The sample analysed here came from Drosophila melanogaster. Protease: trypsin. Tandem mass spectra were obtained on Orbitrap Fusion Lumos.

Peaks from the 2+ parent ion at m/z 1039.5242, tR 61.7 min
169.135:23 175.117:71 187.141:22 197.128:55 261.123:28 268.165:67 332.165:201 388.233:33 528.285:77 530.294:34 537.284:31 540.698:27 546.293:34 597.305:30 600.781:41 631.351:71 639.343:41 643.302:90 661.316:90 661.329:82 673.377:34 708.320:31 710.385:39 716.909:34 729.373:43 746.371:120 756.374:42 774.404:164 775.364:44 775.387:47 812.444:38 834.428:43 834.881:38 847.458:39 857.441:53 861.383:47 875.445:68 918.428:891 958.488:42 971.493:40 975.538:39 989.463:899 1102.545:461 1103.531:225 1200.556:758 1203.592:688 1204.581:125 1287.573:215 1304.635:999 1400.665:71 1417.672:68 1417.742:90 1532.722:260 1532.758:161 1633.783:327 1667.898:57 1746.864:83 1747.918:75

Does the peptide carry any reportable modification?
Yes. What should be reported: oxidation on M3.

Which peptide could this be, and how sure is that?
ALM[Oxidation]LTDLTTLAGDDTAANVR, confident

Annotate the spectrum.
y13 = 1304.635; y10 = 989.463; y9 = 918.428; y12 = 1203.592; y11 = 1102.545; y16 = 1633.783; b3 = 332.165; b7 = 774.404; y15 = 1532.758; y7 = 746.371; b6 = 661.316; y14 = 1417.742; b6-H2O = 643.302; y17 = 1746.864; b5-H2O = 528.285; y6 = 631.351; y1 = 175.117; b8 = 875.445; b3-CH4SO = 268.165; b8-H2O = 857.441; b9-H2O = 958.488; a8 = 847.458; b5 = 546.293; y5 = 530.294; y3 = 388.233

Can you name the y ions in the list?
y1, y3, y5, y6, y7, y9, y10, y11, y12, y13, y14, y15, y16 and y17.

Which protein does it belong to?
deoxyribose-phosphate aldolase (Dera, Q7K209), residues 56 to 75.

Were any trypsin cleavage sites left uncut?
No site was missed.

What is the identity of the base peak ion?
m/z 1304.635, ion y13, the last 13 residues (TTLAGDDTAANVR), charge 1+.